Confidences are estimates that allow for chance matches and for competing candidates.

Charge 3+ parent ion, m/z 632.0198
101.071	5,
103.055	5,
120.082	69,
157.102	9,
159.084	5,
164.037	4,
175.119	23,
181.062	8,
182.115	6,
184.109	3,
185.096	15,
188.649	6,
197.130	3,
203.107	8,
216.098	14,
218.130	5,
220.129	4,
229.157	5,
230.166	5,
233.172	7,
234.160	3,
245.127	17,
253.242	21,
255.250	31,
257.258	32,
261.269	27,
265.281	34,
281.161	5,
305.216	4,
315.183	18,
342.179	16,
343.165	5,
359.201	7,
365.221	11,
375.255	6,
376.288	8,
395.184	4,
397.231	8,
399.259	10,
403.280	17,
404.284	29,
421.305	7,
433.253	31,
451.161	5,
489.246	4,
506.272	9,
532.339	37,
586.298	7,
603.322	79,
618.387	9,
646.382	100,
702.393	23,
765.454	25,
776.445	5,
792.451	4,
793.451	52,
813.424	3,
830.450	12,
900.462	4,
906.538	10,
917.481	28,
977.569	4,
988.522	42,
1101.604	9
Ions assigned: imm Q = 101.071, imm F = 120.082, y(1)+ = 175.119, internal-VP = 197.130, internal-SQ = 216.098, y(2)-NH3+ = 245.127, tag ion = 305.216, y(3)-NH3+ = 342.179, y(3)+ = 359.201, a(1)+ = 376.288, b(1)+ = 404.284, y(4)-NH3+ = 489.246, y(4)+ = 506.272, b(2)+ = 532.339, y(5)-NH3+ = 586.298, y(5)+ = 603.322, a(3)+ = 618.387, b(3)+ = 646.382, y(6)+ = 702.393, a(4)+ = 765.454, b(4)+ = 793.451, y(7)-NH3+ = 813.424, y(7)+ = 830.450, y(8)-NH3+ = 900.462, b(5)+ = 906.538, y(8)+ = 917.481, b(6)+ = 977.569, y(9)+ = 988.522, y(10)+ = 1101.604
Leading candidate: [TMTpro]-VQNFLASQVPFPSR (confidence 99%)
Modifications: a TMTpro tag on the N-terminus | Calculated monoisotopic mass: 1893.0433 Da | Mass error: -3.0 ppm | Intensity explained: 63% | Bond coverage: 12 of 13 | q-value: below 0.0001 | Residues the ladder does not order: P12-S13

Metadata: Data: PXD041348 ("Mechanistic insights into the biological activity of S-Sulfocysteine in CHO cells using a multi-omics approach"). The sample analysed here came from Cricetulus griseus. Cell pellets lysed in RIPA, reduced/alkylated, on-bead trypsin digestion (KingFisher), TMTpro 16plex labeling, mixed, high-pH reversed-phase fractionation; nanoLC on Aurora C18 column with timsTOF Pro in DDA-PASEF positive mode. Sample conditions: run type: fraction series; strain: CHO-K1 GS; material: cells; extract: tryptic peptides, high pH reversed-phase fraction; fraction: fraction 4. The sample was digested using trypsin. MS used: timsTOF Pro.